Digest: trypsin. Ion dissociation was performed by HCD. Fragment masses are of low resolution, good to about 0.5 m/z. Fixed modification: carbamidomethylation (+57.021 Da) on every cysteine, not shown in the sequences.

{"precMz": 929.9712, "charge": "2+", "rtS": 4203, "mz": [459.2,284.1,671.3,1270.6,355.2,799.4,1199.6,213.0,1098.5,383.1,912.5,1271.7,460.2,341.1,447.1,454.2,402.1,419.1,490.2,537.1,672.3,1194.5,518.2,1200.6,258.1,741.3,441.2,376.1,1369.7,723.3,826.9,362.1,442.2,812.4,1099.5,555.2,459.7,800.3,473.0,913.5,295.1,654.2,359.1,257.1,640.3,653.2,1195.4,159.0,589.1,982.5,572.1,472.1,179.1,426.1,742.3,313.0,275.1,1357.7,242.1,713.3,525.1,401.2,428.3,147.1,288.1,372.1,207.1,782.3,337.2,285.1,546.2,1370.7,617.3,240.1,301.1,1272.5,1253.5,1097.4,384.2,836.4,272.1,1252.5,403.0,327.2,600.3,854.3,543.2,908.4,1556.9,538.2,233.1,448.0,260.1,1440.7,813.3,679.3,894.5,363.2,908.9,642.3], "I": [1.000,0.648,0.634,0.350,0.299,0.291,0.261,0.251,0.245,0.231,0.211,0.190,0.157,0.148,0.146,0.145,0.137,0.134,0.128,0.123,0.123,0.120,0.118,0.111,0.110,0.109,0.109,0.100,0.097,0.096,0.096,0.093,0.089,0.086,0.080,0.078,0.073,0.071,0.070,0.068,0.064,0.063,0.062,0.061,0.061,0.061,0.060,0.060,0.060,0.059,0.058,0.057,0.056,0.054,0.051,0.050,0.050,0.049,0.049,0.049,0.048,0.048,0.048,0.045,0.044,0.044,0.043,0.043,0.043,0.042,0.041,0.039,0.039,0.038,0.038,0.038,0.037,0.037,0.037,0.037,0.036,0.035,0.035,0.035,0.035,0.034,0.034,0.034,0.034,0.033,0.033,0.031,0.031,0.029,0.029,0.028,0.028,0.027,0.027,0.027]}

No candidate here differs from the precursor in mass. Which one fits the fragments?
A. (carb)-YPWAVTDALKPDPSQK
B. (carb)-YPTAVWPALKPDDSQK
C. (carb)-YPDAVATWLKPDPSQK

C fits best. Matched fragment ions of the b and y series: 14 for A, 6 for B and 18 for C.

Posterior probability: 85%
What each peak is: 147.1 = y1, 159.0 = imm(W), 179.1 = a1, 207.1 = b1, 257.1 = y2-18, 258.1 = y2-17, 275.1 = y2, 362.1 = y3, 363.2 = y3 M+1, 401.2 = b3-18, 402.1 = b3-17, 403.0 = b3-17 M+1, 419.1 = b3, 441.2 = y4-18, 459.2 = y4, 472.1 = b4-18, 490.2 = b4, 589.1 = b5, 600.3 = y10^2+, 642.3 = b6-18, 653.2 = y6-18, 654.2 = y6-17, 671.3 = y6, 672.3 = y6 M+1, 782.3 = y7-17, 799.4 = y7, 800.3 = y7 M+1, 826.9 = y15^2+, 894.5 = y8-18, 912.5 = y8, 913.5 = y8 M+1, 1098.5 = y9, 1099.5 = y9 M+1, 1199.6 = y10, 1200.6 = y10 M+1, 1253.5 = y11-17, 1270.6 = y11, 1271.7 = y11 M+1, 1369.7 = y12, 1370.7 = y12 M+1, 1440.7 = y13